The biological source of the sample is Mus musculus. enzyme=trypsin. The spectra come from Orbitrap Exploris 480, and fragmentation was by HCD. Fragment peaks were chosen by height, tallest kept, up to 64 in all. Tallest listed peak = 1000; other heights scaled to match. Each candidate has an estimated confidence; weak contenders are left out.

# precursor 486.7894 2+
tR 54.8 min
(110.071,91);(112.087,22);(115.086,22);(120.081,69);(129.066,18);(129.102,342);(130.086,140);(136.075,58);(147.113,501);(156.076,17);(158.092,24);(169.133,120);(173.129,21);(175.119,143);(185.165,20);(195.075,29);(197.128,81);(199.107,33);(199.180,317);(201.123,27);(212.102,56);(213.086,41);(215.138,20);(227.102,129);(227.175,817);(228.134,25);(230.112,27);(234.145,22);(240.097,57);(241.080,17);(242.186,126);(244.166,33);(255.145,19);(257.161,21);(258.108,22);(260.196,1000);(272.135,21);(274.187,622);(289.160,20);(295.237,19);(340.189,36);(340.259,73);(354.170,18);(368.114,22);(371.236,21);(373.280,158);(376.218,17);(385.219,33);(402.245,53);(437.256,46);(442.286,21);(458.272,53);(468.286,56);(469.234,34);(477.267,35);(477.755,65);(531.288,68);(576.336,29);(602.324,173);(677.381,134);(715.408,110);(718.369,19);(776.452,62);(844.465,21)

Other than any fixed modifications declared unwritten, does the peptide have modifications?
No modifications to list.

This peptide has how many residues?
10 residues in total.

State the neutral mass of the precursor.
Evaluating 2 × (m/z − 1.00728) gives 971.564 Da.

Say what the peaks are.
y1-H2O 129.102
y1-NH3 130.086
y1 147.113
a2 169.133
b2 197.128
y2 234.145
y4 376.218
y9 2+ 437.256
y5 477.267
y6 576.336
y7 677.381
y8 776.452

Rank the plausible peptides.
VPVTVTAASK
Confidence: almost certain
Competing matches: none in contention

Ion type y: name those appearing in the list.
y1, y2, y4, y5, y6, y7, y8 and y9.